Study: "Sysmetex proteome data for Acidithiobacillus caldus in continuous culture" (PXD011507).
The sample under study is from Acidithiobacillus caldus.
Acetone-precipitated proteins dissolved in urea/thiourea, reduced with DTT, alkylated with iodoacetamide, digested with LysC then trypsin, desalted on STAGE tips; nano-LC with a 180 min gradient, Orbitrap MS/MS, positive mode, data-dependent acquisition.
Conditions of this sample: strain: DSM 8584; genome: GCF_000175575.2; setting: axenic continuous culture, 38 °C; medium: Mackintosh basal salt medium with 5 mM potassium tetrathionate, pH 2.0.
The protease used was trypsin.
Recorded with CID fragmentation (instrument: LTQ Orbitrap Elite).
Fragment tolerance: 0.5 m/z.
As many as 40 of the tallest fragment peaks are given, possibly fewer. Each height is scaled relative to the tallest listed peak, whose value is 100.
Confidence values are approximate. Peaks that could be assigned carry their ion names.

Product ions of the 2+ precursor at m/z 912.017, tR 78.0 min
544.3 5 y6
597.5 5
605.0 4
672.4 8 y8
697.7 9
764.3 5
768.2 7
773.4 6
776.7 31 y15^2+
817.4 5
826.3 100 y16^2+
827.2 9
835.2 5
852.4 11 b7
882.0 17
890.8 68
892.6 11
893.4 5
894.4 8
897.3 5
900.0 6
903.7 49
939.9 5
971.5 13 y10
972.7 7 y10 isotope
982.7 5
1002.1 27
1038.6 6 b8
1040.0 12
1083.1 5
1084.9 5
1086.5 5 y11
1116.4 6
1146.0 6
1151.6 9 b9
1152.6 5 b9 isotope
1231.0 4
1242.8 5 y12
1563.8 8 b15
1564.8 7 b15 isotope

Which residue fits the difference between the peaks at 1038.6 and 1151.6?
The match is leucine or isoleucine (L/I): gap 113.0, residue mass 113.1.

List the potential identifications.
[Carbamyl]-EVPLVRDWLGAGGAVLK
Certainty: 0.85

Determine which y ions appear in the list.
y6, y8, y10, y11, y12, y15 and y16.

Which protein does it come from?
Phosphoglycerate kinase (pgk, A0A1E7YWR9), residues 89 to 105.

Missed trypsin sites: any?
1 missed: after R6.